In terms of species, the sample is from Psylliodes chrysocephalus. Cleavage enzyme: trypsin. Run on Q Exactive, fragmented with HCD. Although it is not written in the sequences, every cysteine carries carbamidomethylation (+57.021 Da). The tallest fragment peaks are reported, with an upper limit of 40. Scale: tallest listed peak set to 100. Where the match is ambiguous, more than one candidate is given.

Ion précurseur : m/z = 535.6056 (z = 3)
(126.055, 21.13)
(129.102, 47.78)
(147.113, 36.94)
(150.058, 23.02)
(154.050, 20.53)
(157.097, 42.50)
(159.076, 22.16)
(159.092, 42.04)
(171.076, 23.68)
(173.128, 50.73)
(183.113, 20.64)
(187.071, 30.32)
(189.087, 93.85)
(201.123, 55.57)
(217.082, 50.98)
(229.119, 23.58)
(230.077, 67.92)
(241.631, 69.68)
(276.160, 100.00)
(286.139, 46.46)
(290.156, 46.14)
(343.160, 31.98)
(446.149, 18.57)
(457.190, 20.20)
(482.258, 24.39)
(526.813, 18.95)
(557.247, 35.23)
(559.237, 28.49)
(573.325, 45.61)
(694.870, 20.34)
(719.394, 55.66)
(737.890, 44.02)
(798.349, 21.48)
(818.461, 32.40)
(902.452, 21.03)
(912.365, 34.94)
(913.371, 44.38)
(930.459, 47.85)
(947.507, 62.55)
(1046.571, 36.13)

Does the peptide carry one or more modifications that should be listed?
None to report.

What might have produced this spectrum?
#1 SEDNIVEVSEDLKK, 99%

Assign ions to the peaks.
147.113 (y1), 719.394 (y6), 818.461 (y7), 947.507 (y8), 1046.571 (y9), 694.870 (y12(2+)), 217.082 (b2), 446.149 (b4), 559.237 (b5), 129.102 (y1-18), 189.087 (a2), 343.160 (internal-DNI)
Further peaks fit a co-eluting peptide: MPRPPPPEMPESLK (3+), giving 482.258 (b4), 573.325 (y5), 902.452 (b8), 930.459 (y8)